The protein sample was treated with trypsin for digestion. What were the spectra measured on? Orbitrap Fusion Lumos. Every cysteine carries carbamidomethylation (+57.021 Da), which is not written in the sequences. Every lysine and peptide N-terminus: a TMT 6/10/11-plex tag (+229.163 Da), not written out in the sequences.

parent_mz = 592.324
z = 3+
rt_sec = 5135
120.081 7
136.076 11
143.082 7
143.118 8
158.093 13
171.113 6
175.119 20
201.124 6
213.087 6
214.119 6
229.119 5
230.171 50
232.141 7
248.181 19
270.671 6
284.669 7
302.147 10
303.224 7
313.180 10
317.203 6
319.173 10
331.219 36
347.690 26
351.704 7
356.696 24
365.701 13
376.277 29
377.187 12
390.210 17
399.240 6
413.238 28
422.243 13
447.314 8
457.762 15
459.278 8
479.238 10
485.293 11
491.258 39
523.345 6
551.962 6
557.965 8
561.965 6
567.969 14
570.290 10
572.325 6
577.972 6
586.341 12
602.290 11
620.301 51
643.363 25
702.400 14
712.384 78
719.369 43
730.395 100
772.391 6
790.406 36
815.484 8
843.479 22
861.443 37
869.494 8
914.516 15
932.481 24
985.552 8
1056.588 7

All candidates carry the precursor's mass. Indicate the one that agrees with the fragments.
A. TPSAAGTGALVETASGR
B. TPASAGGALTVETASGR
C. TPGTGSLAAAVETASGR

Best fit: C
Count of matched b and y ions: 10 for A, 10 for B and 19 for C.

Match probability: 0.99
Fragment annotation: 143.082: internal AA | 143.118: internal AV-CO | 158.093: y(1)-NH3 | 171.113: internal AV | 175.119: y(1) | 201.124: internal SL | 214.119: internal AAA | 229.119: internal VE | 230.171: intact tag | 232.141: y(2) | 302.147: y(3)-NH3 | 303.224: a(1) | 319.173: y(3) | 331.219: b(1) | 390.210: y(4) | 485.293: b(3) | 491.258: y(5) | 586.341: b(4) | 602.290: y(6)-H2O | 620.301: y(6) | 643.363: b(5) | 702.400: a(6) | 712.384: b(6)-H2O | 719.369: y(7) | 730.395: b(6) | 772.391: y(8)-H2O | 790.406: y(8) | 815.484: a(7) | 843.479: b(7) | 861.443: y(9) | 914.516: b(8) | 932.481: y(10) | 985.552: b(9) | 1056.588: b(10)